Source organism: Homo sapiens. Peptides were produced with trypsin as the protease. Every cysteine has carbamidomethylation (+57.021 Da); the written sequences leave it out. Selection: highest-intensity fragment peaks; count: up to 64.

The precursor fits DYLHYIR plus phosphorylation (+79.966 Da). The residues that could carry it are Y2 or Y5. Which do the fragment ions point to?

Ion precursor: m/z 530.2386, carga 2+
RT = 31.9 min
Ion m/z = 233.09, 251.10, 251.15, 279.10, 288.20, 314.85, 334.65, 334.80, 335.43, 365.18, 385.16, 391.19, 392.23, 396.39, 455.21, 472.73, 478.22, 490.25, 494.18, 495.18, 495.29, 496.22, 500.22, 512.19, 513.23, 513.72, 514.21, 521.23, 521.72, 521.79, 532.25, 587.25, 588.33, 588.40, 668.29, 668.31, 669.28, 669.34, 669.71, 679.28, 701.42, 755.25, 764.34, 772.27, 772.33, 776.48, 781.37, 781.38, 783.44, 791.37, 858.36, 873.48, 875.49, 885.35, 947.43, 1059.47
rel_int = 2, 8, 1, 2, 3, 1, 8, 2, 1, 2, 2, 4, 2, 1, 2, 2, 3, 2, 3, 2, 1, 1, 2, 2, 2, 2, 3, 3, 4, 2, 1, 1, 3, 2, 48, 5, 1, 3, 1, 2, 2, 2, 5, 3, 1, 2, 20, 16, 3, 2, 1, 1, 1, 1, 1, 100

Y5 is the modified position, so the peptide reads DYLHY[Phospho]IR. Judged by y4(2+) at 334.65, y4 at 668.29 and y5 at 781.37, the fit is to Y5 and not to Y2.

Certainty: very high
Peak annotations:
| m/z | ion |
|---|---|
| 251.10 | a2 |
| 279.10 | b2 |
| 288.20 | y2 |
| 334.65 | y4(2+) |
| 391.19 | y5(2+) |
| 472.73 | y6(2+) |
| 494.18 | LHY[Phospho] internal |
| 514.21 | y3-17 |
| 521.23 | precursor-18(2+) |
| 521.72 | precursor-17(2+) |
| 668.29 | y4 |
| 764.34 | y5-17 |
| 772.27 | b5 |
| 781.37 | y5 |
| 885.35 | b6 |
| 1059.47 | precursor |